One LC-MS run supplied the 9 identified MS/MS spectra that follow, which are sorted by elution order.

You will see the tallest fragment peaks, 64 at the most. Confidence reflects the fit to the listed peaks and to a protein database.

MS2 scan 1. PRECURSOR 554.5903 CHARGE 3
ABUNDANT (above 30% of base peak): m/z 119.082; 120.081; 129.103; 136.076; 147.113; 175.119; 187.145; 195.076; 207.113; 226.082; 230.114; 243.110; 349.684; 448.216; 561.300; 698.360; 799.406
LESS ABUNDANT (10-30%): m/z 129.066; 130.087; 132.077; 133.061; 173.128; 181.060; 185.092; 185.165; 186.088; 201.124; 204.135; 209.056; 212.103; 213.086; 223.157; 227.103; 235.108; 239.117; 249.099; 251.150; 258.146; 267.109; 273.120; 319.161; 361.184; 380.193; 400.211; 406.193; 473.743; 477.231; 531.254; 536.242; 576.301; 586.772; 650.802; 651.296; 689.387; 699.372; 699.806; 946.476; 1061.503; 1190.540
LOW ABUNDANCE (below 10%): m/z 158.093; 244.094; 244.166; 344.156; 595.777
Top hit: TQNQEDFTHISGER (99%)
Ions assigned:
- imm F, 120.081
- y4, 448.216
- y5, 561.300
- y1, 175.119
- b2, 230.114
- y6, 698.360
- y6^2, 349.684
- y7, 799.406
- QN internal, 243.110
- b11^2, 651.296
- y9^2, 531.254
- y9, 1061.503
- y3, 361.184
- y8, 946.476
- b2-H2O, 212.103
- y10, 1190.540
- IS internal, 201.124
- y8^2, 473.743
- IS-CO internal, 173.128
- b2-NH3, 213.086
- HI internal, 251.150
- y11-H2O^2, 650.802
- y10-H2O^2, 586.772
- ISG internal, 258.146
- HI-CO internal, 223.157
- y7^2, 400.211
- TH internal, 239.117
- y10^2, 595.777
- y1-NH3, 158.093
- b3, 344.156

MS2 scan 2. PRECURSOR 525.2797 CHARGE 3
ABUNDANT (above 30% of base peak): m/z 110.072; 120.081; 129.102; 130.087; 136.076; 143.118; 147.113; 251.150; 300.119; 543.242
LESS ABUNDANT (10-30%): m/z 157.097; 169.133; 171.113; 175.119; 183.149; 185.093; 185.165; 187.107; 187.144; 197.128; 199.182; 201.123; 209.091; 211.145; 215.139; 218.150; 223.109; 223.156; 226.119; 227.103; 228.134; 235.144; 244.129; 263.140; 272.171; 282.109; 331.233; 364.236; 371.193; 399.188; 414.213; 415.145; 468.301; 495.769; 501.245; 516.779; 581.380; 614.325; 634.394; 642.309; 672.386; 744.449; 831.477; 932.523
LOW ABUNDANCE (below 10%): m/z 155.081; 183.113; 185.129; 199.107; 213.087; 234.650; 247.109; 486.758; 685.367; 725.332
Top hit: KDPSDVTSYLHLAK (99%)
Ions assigned:
- y1-H2O, 129.102
- imm Y, 136.076
- imm H, 110.072
- y1, 147.113
- b5, 543.242
- DPS internal, 300.119
- y1-NH3, 130.087
- b2, 244.129
- y7, 831.477
- b2-H2O, 226.119
- b6, 642.309
- y5, 581.380
- y3, 331.233
- SYLH internal, 501.245
- y8, 932.523
- PSDV internal, 399.188
- y2-NH3, 201.123
- y2, 218.150
- DPS-H2O internal, 282.109
- b2-NH3, 227.103
- DPSD internal, 415.145
- y6, 744.449
- YLH internal, 414.213
- LHL internal, 364.236
- y4^2, 234.650

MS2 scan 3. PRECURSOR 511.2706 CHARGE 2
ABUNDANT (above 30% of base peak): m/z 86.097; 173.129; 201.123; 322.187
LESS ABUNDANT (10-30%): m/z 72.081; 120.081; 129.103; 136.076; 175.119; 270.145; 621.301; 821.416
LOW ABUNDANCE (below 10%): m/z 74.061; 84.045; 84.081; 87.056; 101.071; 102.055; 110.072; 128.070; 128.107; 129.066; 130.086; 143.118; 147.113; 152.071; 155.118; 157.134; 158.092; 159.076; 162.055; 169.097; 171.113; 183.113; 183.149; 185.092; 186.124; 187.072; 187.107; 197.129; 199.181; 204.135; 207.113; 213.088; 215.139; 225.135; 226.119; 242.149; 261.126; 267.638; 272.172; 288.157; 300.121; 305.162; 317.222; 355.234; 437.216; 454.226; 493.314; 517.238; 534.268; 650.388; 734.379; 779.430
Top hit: SLSLSPDFR (99%)
Ions assigned:
- a2, 173.129
- imm L/I, 86.097
- y2, 322.187
- b2, 201.123
- y7, 821.416
- y5, 621.301
- b3-H2O, 270.145
- imm F, 120.081
- y1, 175.119
- y4, 534.268
- b3, 288.157
- y6, 734.379
- y4-NH3, 517.238
- y4^2, 267.638
- y2-NH3, 305.162
- PD internal, 213.088
- y1-NH3, 158.092
- b2-H2O, 183.113
- y3, 437.216
- SP internal, 185.092
- SPD internal, 300.121

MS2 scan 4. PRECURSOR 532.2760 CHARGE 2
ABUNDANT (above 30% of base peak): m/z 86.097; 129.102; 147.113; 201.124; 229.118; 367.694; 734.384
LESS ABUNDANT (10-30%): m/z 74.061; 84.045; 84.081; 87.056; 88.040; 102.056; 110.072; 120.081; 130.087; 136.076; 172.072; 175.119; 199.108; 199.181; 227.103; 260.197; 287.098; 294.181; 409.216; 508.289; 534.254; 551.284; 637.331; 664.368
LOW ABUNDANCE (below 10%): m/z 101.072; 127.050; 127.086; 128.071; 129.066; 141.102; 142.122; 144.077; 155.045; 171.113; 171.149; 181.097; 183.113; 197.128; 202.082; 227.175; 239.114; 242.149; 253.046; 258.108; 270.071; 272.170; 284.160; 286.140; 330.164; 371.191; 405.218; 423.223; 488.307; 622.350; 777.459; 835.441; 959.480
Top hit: NGDLLQEFK (99%)
Ions assigned:
- imm L/I, 86.097
- y1-H2O, 129.102
- y1, 147.113
- imm D, 88.040
- imm F, 120.081
- b2, 172.072
- imm K-NH3, 84.081
- a1, 87.056
- y1-NH3, 130.087
- y2, 294.181
- imm E-H2O, 84.045
- b3, 287.098
- imm E, 102.056
- y5, 664.368
- y4, 551.284
- y4-NH3, 534.254
- imm Q, 101.072
- y3-H2O, 405.218
- y3, 423.223
- y6, 777.459
- b3-NH3, 270.071
- a2, 144.077
- LQE internal, 371.191
- GDL internal, 286.140
- b2-NH3, 155.045

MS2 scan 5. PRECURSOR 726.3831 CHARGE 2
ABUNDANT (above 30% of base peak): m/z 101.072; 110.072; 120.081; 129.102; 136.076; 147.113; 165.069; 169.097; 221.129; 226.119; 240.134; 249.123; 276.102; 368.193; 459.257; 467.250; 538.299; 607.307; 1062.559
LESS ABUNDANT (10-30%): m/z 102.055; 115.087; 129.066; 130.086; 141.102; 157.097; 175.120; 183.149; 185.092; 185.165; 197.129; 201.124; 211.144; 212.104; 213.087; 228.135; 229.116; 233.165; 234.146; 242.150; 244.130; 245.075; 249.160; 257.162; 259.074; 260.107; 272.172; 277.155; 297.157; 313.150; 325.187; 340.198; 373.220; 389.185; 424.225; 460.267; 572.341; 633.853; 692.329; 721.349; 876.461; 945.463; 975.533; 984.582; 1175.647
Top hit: TFLQQLNPSFEK (90%)
Ions assigned:
- imm F, 120.081
- a2, 221.129
- y1, 147.113
- y1-H2O, 129.102
- b2, 249.123
- y5, 607.307
- imm Q, 101.072
- y1-NH3, 130.086
- LNP internal, 325.187
- y6, 721.349
- y8-NH3, 945.463
- imm E, 102.055

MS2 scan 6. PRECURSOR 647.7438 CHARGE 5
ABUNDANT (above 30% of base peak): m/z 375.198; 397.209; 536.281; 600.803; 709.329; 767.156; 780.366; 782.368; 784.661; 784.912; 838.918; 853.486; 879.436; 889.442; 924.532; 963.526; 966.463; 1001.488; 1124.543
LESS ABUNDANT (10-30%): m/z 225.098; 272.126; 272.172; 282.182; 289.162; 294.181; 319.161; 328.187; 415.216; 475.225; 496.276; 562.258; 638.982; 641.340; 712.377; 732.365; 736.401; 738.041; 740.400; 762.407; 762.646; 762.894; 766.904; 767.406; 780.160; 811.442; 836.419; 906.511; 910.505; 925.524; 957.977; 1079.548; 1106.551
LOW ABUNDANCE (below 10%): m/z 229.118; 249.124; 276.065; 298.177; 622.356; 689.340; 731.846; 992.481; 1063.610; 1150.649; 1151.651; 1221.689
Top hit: VAAQLRGDVLPLSHTITFDEPRQVTDAER (90%)
Ions assigned:
- y9^2, 536.281
- y15^2, 889.442
- y14^2, 838.918
- y13^2, 782.368
- y3, 375.198
- y17^2, 1001.488
- y10^2, 600.803
- b8, 811.442
- y19^3, 738.041
- y16^2, 957.977
- DVL internal, 328.187
- y19^2, 1106.551
- y16^3, 638.982
- GDV internal, 272.126
- b9, 910.505
- y17-H2O^2, 992.481
- y12^2, 731.846
- PLS internal, 298.177

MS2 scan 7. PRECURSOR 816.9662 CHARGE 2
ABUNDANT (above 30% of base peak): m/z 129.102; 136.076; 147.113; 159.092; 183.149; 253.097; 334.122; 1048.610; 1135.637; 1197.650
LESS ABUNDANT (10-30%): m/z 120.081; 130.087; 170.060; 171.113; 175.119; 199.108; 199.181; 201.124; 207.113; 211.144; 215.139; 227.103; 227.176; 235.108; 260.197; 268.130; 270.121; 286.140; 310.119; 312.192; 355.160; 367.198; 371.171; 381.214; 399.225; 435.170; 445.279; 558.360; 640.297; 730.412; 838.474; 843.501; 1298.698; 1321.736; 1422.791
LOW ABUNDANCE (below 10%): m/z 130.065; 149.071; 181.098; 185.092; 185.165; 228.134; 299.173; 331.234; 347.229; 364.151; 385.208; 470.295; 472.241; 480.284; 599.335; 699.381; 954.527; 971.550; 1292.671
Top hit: LPTSVSPISYQLTVK (99%)
Ions assigned:
- imm Y, 136.076
- y1, 147.113
- y10, 1135.637
- a2, 183.149
- y1-H2O, 129.102
- y9, 1048.610
- b2, 211.144
- y1-NH3, 130.087
- PTS-H2O internal, 268.130
- PTS internal, 286.140
- b4-H2O, 381.214
- y7, 838.474
- b3, 312.192
- b4, 399.225
- y12, 1321.736
- y13, 1422.791
- PTSV internal, 385.208
- b5-H2O, 480.284
- y3, 347.229
- PTSVS internal, 472.241

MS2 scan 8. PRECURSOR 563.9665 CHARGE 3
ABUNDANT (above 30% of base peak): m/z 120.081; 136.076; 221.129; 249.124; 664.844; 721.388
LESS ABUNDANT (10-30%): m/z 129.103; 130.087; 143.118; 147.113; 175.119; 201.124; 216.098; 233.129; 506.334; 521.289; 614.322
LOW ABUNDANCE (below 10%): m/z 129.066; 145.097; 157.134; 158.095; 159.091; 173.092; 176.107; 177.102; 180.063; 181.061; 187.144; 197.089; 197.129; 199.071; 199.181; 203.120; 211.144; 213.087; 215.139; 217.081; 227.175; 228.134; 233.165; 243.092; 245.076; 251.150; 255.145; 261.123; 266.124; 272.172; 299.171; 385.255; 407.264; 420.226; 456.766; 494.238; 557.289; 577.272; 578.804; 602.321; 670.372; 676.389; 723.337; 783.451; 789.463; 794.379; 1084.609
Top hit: TFITADELERELPR (99%)
Ions assigned:
- a2, 221.129
- y11^2, 664.844
- y12^2, 721.388
- b2, 249.124
- imm F, 120.081
- y8^2, 521.289
- y1, 175.119
- y10^2, 614.322
- IT internal, 215.139
- DE internal, 245.076
- y2-NH3, 255.145
- IT-CO internal, 187.144
- y3, 385.255
- y2, 272.172
- y7^2, 456.766
- IT-H2O internal, 197.129
- DE-CO internal, 217.081
- y1-NH3, 158.095
- y9^2, 578.804
- LP internal, 211.144
- TA internal, 173.092
- TA-CO internal, 145.097

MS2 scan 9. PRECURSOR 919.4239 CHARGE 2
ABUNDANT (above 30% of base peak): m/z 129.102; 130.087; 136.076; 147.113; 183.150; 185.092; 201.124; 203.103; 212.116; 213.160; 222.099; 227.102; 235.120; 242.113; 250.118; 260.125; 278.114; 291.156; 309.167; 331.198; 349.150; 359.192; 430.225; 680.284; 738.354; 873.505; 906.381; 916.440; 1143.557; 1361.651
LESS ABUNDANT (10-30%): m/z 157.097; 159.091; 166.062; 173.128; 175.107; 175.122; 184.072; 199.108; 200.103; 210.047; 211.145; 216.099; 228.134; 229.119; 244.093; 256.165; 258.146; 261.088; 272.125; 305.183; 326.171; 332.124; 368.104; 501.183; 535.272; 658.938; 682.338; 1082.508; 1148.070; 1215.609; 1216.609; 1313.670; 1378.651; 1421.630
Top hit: NYAQSMNISFFETSAK (99%)
Ions assigned:
- a2, 250.118
- b2, 278.114
- TSA-H2O internal, 242.113
- y1-H2O, 129.102
- imm Y, 136.076
- b3, 349.150
- y1-NH3, 130.087
- y8, 916.440
- y12, 1361.651
- y1, 147.113
- TSA internal, 260.125
- y2-NH3, 201.124
- y10, 1143.557
- y6, 682.338
- y5, 535.272
- y3, 305.183
- b2-NH3, 261.088
- b3-NH3, 332.124

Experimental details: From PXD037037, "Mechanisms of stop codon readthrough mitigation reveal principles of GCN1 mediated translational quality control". Species in the dataset: Caenorhabditis elegans and Homo sapiens. Worm lysates were used for GFP-Trap or UV-crosslinked biotinylated-probe mRNA pull-down. Bound proteins were digested on-bead with the iST kit (trypsin) and measured label-free on a Q Exactive HF. The protease here was trypsin. Which instrument and fragmentation? Q Exactive HF and HCD.